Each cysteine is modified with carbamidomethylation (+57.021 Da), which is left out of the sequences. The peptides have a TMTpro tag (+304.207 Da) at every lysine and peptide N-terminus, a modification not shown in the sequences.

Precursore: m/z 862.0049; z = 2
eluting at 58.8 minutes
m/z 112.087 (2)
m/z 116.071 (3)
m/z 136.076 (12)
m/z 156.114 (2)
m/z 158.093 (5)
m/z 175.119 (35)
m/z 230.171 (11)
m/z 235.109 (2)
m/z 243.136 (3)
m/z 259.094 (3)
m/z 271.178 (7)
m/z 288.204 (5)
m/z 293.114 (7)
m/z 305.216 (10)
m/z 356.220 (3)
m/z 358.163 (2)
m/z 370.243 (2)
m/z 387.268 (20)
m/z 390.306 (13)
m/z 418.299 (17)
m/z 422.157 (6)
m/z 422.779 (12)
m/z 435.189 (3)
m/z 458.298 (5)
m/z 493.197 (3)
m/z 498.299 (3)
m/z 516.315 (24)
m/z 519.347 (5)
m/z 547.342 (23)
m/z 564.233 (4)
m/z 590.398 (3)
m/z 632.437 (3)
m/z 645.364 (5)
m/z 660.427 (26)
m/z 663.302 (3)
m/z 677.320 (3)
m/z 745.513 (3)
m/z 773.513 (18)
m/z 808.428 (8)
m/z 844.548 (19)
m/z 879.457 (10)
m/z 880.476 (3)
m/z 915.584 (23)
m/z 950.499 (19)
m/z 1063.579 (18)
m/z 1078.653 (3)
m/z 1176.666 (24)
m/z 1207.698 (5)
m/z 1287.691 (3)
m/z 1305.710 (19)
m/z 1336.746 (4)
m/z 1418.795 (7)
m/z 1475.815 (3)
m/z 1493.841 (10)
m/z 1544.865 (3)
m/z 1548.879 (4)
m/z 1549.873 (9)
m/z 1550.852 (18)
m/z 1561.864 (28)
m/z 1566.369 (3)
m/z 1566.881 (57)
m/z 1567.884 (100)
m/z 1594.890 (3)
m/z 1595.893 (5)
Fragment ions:
y1	175.119
y2	288.204
y3	387.268
y4	516.315
y5	645.364
y6	808.428
y7	879.457
y8	950.499
y9	1063.579
y10	1176.666
y11	1305.710
b1	418.299
b2	547.342
b3	660.427
b4	773.513
b5	844.548
b6	915.584
b7	1078.653
b8	1207.698
b9	1336.746
b11	1548.879
y1-NH3	158.093
y2-NH3	271.178
y3-NH3	370.243
y4-H2O	498.299
y11-H2O	1287.691
a1	390.306
a2	519.347
a3	632.437
a4	745.513
internal AY	235.109
internal EL	243.136
internal EE	259.094
internal YE	293.114
internal ELL	356.220
internal EEV	358.163
internal YEE	422.157
internal AAYE	435.189
internal AYEE	493.197
imm. R-NH3	112.087
imm. Y	136.076
intact tag	305.216
Suggested sequence: LELLAAYEEVIR
Reliability: high
Chemical formula: C73[13C]7H132N16[15N]2O23; Explained intensity: 59%; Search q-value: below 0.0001; Protein's organism: Mus musculus; Precursor neutral mass: 1721.995 Da

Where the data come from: Species of origin: Mus musculus. Experimental condition: material: medial prefrontal cortex. enzyme=trypsin. Mass spectrometer: Orbitrap Fusion Lumos.